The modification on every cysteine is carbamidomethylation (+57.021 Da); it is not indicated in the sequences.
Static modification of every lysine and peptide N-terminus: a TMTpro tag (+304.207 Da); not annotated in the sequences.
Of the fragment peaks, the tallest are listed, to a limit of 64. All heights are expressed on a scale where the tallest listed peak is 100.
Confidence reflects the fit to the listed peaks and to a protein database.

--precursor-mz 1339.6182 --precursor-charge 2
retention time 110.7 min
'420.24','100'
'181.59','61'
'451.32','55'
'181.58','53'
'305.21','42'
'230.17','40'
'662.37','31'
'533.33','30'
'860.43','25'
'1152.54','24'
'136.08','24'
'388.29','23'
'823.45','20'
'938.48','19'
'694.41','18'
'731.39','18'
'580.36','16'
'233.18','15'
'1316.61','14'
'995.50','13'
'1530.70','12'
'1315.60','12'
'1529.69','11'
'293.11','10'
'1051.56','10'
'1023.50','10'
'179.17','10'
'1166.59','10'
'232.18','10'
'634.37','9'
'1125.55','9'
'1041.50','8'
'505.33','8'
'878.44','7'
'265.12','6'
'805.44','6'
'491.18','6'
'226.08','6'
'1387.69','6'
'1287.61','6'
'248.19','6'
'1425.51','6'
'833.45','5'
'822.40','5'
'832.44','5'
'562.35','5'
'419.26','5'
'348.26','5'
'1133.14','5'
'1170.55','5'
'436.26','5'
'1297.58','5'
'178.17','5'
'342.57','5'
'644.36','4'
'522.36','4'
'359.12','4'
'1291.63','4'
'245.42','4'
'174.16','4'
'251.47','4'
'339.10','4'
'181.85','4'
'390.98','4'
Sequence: DLES(ph)EYEYVDIDENEK
Confidence: 98%
Mods: phosphorylation on S4
Calculated mass: 2677.2181 Da
Error: +1.4 ppm
Protein match: AP2/ERF domain-containing protein PFD0985w (PFD0985w, Q8I1N6)
Organism: Plasmodium falciparum
Measured neutral mass: 2677.222 Da
Peaks accounted for:
immonium Y	136.08
int(EY-CO)	265.12
int(EY)	293.11
whole tag	305.21
int(DEN)	359.12
b1	420.24
y1	451.32
a2	505.33
b2	533.33
y2-H2O	562.35
y2	580.36
a3	634.37
b3-H2O	644.36
b3	662.37
y3	694.41
b4-H3PO4	731.39
y4-H2O	805.44
y4	823.45
b5-H3PO4	860.43
y5	938.48
b6-H3PO4	1023.50
y6	1051.56
b7-H3PO4	1152.54
y7	1166.59
b8-H3PO4	1315.60
b8-H3PO4 M+1	1316.61
b10-H3PO4	1529.69
b10-H3PO4 M+1	1530.70

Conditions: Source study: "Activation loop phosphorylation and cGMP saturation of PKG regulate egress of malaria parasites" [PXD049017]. This one is from Plasmodium falciparum 3D7. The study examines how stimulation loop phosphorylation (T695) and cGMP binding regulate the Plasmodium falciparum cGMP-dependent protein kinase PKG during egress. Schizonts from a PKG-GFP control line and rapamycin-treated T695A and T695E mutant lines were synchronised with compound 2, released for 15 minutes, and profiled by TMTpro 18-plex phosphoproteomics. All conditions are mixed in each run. Experimental condition: strain: 3D7; material: schizonts; treatment: compound 2 for 2 h then washout for 15 min; extract: phosphopeptides (SMOAC TiO2 and Fe-NTA), high pH reversed-phase fraction; tmt mix: PKG-GFP control, pkg T695A and pkg T695E lines (rapamycin treated), 3 biological x 2 technical replicates; fraction: 4. Enzymatic digestion was performed using trypsin. Mass spectrometer: Orbitrap Eclipse. Fragmentation method: HCD.